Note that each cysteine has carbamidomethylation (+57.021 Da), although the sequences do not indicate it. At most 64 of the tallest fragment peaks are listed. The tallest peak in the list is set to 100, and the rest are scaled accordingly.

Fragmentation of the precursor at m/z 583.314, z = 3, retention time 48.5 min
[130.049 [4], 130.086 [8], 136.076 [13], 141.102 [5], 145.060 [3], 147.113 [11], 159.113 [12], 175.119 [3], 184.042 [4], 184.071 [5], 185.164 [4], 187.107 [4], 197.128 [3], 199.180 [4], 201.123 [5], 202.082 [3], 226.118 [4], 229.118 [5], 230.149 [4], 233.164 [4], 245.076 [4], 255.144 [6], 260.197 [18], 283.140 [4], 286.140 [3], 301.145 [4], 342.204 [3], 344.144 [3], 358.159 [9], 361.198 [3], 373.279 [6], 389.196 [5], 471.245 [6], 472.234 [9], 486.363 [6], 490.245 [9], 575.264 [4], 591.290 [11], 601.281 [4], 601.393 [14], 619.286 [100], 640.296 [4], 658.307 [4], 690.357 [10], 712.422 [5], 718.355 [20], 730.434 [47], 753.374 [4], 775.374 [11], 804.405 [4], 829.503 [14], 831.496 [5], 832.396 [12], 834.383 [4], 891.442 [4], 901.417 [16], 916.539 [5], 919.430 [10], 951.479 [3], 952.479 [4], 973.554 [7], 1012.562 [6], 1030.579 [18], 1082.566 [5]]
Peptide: RTMTEVGGSVEDLILK
Certainty: very high
Not ruled out: nothing close
PTMs: none
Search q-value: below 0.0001
From protein: Cathepsin D (Ctsd, P18242)
Position in protein: 34-49
Observed mass: 1746.920 Da
Order taken from the database: R1-M3
Assignments: [(130.09, "y1-NH3+"), (145.06, "int(GS)"), (147.11, "y1+"), (159.11, "int(SV-CO)"), (184.07, "int(GGS-H2O)"), (187.11, "int(SV)"), (201.12, "int(EV-CO)"), (202.08, "int(GGS)"), (229.12, "int(EV)"), (245.08, "int(ED)"), (260.20, "y2+"), (286.14, "int(EVG)"), (301.15, "b5-H2O++"), (342.20, "int(DLI)"), (344.14, "int(VED)"), (358.16, "int(EDL)"), (361.20, "a3+"), (373.28, "y3+"), (389.20, "b3+"), (471.25, "int(EDLI)"), (472.23, "b4-H2O+"), (486.36, "y4+"), (490.25, "b4+"), (591.29, "a5+"), (601.28, "b5-H2O+"), (601.39, "y5+"), (619.29, "b5+"), (690.36, "a6+"), (712.42, "y6-H2O+"), (718.36, "b6+"), (730.43, "y6+"), (775.37, "b7+"), (804.41, "a8+"), (829.50, "y7+"), (832.40, "b8+"), (901.42, "b9-H2O+"), (916.54, "y8+"), (919.43, "b9+"), (973.55, "y9+"), (1012.56, "y10-H2O+"), (1030.58, "y10+")]

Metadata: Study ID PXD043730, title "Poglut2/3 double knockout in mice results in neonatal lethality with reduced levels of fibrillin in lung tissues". The biological material was derived from Mus musculus. Cleavage enzyme: trypsin. Instrument and fragmentation method: Q Exactive, HCD.